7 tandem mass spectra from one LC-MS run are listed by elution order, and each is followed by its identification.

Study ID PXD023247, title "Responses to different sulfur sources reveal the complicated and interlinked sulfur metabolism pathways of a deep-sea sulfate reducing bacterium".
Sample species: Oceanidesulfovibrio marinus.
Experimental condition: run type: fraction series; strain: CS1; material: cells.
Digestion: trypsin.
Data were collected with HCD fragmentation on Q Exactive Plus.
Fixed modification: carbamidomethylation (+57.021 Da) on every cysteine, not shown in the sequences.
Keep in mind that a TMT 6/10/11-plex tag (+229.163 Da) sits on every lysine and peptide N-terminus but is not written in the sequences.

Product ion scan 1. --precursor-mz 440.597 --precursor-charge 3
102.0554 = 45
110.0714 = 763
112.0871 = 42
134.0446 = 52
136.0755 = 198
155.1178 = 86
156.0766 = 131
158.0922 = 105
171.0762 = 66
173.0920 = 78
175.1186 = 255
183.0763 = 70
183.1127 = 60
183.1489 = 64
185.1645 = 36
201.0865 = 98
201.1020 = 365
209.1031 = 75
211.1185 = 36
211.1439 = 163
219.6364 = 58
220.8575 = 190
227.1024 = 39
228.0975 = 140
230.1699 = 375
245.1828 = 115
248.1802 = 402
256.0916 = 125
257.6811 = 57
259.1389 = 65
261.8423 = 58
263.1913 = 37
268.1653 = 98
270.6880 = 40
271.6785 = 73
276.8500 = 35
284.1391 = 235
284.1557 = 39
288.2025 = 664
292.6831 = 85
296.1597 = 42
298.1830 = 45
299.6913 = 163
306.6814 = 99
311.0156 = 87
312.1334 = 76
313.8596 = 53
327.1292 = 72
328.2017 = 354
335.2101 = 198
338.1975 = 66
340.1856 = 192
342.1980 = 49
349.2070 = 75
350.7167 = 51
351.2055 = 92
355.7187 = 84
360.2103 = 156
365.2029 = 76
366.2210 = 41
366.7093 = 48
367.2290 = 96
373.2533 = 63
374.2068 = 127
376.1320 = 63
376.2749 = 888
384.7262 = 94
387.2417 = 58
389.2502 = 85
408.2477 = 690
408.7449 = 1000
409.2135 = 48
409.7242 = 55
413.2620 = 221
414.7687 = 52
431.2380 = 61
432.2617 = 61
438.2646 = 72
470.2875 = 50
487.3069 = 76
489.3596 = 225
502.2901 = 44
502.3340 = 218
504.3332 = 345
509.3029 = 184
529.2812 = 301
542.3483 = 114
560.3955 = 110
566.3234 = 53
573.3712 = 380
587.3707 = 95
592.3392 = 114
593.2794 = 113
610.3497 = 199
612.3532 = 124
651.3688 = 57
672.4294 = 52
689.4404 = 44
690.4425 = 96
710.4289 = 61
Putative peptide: HAATHALLTR (confidence 0.99)
Precursor neutral mass: 1318.769 Da | Order taken from the database: L8-T9
Annotation:
110.0714 → H immonium
573.3712 → y5
230.1699 → whole tag
175.1186 → y1
502.3340 → y4
610.3497 → b4
509.3029 → b3
374.2068 → b5++
592.3392 → b4-H2O
158.0922 → y1-NH3
367.2290 → b1
389.2502 → y3
355.7187 → y6++
365.2029 → b5-H2O++
438.2646 → b2
259.1389 → y2-NH3
710.4289 → y6
219.6364 → b2++
409.7242 → b6++
112.0871 → R-NH3 immonium

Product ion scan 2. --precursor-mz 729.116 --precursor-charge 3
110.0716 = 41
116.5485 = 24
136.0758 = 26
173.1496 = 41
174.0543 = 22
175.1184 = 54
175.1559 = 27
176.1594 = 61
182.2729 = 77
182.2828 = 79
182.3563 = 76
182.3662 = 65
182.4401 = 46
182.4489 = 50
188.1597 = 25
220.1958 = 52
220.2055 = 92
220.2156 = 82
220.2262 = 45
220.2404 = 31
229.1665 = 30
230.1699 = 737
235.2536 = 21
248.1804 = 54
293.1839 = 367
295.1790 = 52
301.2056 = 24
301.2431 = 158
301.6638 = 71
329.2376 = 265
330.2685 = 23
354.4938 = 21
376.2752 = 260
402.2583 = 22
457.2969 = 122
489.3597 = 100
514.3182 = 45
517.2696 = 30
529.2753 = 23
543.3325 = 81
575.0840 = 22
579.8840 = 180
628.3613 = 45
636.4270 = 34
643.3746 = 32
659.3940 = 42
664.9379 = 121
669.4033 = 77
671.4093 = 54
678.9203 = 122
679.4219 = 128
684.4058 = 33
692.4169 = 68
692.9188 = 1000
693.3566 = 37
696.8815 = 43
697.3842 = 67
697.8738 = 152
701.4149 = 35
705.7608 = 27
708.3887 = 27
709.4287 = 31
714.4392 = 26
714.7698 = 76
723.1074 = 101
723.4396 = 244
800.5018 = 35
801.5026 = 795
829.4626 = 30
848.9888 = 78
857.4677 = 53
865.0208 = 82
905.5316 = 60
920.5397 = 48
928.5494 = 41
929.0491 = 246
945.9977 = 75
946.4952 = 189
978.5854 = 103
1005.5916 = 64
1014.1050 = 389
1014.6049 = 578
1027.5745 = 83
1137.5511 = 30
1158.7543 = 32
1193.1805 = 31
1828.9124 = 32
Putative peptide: VQGNTQGLKPSQLK (confidence 0.99)
Precursor neutral mass: 2184.326 Da | Order taken from the database: T5-Q6, P10-Q12
Annotation:
692.9188 → b9++
801.5026 → y5
230.1699 → whole tag
329.2376 → b1
376.2752 → y1
929.0491 → y13++
723.4396 → p-NH3+++
579.8840 → y6++
301.2431 → a1
457.2969 → b2
664.9379 → y8++
723.1074 → p-H2O+++
489.3597 → y2
1027.5745 → b8
865.0208 → y12++
848.9888 → b12++
905.5316 → b13++
857.4677 → b6
920.5397 → y13-NH3++
628.3613 → b4
514.3182 → b3
636.4270 → y7++
684.4058 → b9-NH3++
1158.7543 → y6

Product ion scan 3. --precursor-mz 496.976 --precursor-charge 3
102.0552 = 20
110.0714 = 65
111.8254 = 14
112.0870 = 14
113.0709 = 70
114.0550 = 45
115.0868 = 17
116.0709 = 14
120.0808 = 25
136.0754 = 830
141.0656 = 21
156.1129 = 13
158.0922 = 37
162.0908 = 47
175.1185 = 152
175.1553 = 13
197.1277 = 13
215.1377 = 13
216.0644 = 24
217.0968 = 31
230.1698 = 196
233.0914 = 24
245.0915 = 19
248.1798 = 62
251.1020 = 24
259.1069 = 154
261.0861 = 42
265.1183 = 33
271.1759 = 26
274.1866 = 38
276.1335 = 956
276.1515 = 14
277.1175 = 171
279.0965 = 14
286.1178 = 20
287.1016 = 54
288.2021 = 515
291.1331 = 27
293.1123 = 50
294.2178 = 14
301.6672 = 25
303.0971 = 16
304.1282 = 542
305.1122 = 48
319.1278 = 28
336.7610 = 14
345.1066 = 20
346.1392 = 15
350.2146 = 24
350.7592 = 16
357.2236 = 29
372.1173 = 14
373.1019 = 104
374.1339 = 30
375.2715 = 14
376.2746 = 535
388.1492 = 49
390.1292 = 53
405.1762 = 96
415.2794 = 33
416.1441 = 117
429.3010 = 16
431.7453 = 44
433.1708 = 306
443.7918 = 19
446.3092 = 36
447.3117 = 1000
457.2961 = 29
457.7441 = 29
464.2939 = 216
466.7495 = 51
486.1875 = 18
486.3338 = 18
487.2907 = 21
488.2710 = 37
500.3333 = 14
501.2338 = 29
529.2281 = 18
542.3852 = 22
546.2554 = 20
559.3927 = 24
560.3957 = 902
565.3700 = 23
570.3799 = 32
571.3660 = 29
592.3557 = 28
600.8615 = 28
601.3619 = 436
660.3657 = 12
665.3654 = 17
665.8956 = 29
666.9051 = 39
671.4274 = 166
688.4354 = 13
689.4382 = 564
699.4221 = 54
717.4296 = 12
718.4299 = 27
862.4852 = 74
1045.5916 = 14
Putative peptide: KIEGISDLR (confidence 0.90)
Precursor neutral mass: 1487.906 Da | Order taken from the database: S6-D7
Annotation:
288.2021 → y2
601.3619 → b7++
230.1698 → whole tag
175.1185 → y1
158.0922 → y1-NH3
415.2794 → b3++
592.3557 → b7-H2O++
271.1759 → y2-NH3
102.0552 → E immonium
443.7918 → b4++
350.7592 → b2++
294.2178 → b1++
500.3333 → b5++
112.0870 → R-NH3 immonium
660.3657 → y6

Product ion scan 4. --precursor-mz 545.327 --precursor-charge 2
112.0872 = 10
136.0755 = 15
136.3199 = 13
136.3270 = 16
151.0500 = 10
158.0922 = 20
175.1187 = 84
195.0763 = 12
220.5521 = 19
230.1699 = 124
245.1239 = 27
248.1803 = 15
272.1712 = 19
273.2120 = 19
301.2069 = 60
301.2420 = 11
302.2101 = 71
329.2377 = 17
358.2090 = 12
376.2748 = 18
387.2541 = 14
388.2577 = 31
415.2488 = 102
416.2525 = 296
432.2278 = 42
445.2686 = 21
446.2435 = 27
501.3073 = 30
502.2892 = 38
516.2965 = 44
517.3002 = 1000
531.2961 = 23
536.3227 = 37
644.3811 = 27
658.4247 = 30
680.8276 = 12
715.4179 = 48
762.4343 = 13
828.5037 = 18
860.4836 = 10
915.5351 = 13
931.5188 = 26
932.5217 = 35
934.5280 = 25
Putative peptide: SDVLALSR (confidence 0.90)
Precursor neutral mass: 1088.639 Da | Order taken from the database: S1-D2
Annotation:
230.1699 → whole tag
175.1187 → y1
715.4179 → b5
432.2278 → b2
536.3227 → p-H2O++
658.4247 → y6
644.3811 → b4
245.1239 → y2-NH3
531.2961 → b3
158.0922 → y1-NH3
828.5037 → b6
915.5351 → b7
358.2090 → y3-NH3
112.0872 → R-NH3 immonium

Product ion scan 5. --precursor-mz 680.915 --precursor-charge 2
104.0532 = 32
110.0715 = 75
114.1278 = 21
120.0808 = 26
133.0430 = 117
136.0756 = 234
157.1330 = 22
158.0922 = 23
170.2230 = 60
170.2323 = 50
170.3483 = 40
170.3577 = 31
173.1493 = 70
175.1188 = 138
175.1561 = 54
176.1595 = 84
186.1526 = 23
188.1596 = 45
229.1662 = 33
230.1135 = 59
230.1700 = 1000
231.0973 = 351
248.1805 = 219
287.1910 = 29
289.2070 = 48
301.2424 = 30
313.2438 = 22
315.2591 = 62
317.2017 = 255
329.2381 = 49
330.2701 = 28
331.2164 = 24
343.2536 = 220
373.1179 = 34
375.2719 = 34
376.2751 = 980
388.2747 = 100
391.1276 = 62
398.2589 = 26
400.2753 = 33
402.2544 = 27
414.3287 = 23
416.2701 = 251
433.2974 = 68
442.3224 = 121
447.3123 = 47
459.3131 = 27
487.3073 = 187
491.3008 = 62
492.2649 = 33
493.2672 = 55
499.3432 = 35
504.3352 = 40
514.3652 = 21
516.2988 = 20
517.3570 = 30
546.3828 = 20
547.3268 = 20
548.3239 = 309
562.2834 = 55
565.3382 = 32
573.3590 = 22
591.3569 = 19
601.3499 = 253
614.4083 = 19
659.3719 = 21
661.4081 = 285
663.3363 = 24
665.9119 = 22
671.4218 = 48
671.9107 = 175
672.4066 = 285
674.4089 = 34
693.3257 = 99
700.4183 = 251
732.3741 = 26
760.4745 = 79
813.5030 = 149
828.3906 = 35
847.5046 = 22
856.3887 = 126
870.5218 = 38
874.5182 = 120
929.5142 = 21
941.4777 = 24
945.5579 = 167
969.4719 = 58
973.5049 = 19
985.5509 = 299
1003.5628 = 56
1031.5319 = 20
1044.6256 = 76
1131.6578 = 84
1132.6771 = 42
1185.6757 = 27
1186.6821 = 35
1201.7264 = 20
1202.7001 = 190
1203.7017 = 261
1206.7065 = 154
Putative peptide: SVANVLGDK (confidence 0.99)
Precursor neutral mass: 1359.815 Da | Order taken from the database: none
Annotation:
230.1700 → whole tag
376.2751 → y1
548.3239 → y3
985.5509 → b8
661.4081 → y4
672.4066 → p-H2O++ 13C
317.2017 → b1
601.3499 → b4
416.2701 → b2
700.4183 → b5
487.3073 → b3
671.9107 → p-H2O++
945.5579 → y7
813.5030 → b6
874.5182 → y6
388.2747 → a2
760.4745 → y5
1044.6256 → y8
491.3008 → y2
289.2070 → a1
870.5218 → b7
459.3131 → a3
398.2589 → b2-H2O
573.3590 → a4

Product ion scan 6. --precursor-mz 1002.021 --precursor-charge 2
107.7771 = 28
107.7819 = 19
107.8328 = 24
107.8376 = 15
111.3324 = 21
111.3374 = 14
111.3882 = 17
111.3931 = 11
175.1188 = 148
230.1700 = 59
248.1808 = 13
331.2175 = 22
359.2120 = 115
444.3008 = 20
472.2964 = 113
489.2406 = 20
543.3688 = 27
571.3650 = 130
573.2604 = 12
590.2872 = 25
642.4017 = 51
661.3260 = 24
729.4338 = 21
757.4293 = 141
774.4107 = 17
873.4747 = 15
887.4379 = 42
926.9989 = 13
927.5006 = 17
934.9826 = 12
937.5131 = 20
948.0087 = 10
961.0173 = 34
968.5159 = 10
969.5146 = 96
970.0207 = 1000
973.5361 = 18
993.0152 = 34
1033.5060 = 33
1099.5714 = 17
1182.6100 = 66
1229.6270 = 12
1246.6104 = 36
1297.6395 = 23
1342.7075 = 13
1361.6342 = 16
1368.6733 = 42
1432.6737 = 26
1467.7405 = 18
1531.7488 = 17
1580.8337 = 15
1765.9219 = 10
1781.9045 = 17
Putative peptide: ELVADM(ox)EPVLATAQDR (confidence 0.99)
Precursor neutral mass: 2002.027 Da | Order taken from the database: A13-D15
Annotation:
970.0207 → p-CH4SO++
175.1188 → y1
757.4293 → b5
571.3650 → b3
359.2120 → b1
472.2964 → b2
969.5146 → b7-CH4SO
1182.6100 → y11-CH4SO
230.1700 → whole tag
642.4017 → b4
1368.6733 → y13-CH4SO
1246.6104 → y11
993.0152 → p-H2O++
1033.5060 → b7
543.3688 → a3
1432.6737 → y13
590.2872 → y5
661.3260 → y6
1297.6395 → y12-CH4SO
331.2175 → a1
729.4338 → a5
489.2406 → y4
444.3008 → a2
1467.7405 → y14-CH4SO
774.4107 → y7
1099.5714 → y10
1531.7488 → y14
1361.6342 → y12
1580.8337 → y15-CH4SO
873.4747 → y8
1342.7075 → b10
1229.6270 → b9
573.2604 → y5-NH3

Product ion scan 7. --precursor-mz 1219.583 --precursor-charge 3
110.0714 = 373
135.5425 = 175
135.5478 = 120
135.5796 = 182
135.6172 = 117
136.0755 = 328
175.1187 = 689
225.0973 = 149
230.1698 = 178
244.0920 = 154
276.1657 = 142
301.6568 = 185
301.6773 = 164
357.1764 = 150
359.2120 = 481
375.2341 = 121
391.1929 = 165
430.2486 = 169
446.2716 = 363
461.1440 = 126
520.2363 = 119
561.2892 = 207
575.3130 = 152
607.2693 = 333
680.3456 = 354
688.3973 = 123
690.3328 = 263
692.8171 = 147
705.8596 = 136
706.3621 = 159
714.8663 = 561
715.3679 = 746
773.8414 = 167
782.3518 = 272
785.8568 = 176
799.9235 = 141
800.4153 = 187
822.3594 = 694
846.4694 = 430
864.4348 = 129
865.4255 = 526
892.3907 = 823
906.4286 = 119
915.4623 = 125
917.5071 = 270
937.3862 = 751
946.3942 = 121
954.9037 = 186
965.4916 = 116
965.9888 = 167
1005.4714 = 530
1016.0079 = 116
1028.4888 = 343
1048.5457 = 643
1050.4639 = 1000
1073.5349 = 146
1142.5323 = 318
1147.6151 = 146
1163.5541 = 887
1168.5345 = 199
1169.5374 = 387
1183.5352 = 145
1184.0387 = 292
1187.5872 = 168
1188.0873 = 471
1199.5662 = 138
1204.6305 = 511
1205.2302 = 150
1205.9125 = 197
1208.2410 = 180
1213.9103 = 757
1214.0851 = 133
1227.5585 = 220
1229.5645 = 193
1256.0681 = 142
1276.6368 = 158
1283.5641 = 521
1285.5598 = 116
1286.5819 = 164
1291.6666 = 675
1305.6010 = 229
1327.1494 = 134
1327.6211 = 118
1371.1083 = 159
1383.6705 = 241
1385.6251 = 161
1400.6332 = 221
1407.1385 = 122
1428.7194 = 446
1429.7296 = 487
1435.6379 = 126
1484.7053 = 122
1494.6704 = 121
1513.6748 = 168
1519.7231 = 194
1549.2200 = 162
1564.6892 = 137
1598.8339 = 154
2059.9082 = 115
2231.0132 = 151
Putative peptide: EAMESDIYDTQGGTTTEGIHSGVMAGTIEAVTR (confidence 0.99)
Precursor neutral mass: 3655.727 Da | Order taken from the database: S5-D6, T10-G13, G18-I19, G26-T27
Annotation:
892.3907 → b6
1213.9103 → p-NH3+++
715.3679 → y14++ 13C
175.1187 → y1
1291.6666 → y13
1048.5457 → y10
714.8663 → y14++
1005.4714 → b7
1283.5641 → b9
1204.6305 → y12
1429.7296 → y14 13C
359.2120 → b1
1428.7194 → y14
846.4694 → y8
110.0714 → H immonium
446.2716 → y4
136.0755 → Y immonium
1184.0387 → b20++ 13C
917.5071 → y9
690.3328 → b4
561.2892 → b3
1168.5345 → b8
230.1698 → whole tag
430.2486 → b2
1187.5872 → y24++
965.9888 → y19++ 13C
706.3621 → y14-H2O++ 13C
1598.8339 → y16
575.3130 → y5
225.0973 → int. HS
1147.6151 → y11
1183.5352 → b20++
276.1657 → y2
799.9235 → y16++
705.8596 → y14-H2O++
864.4348 → y17++
688.3973 → y6
375.2341 → y3
1494.6704 → b11-H2O
965.4916 → y19++
1016.0079 → y20++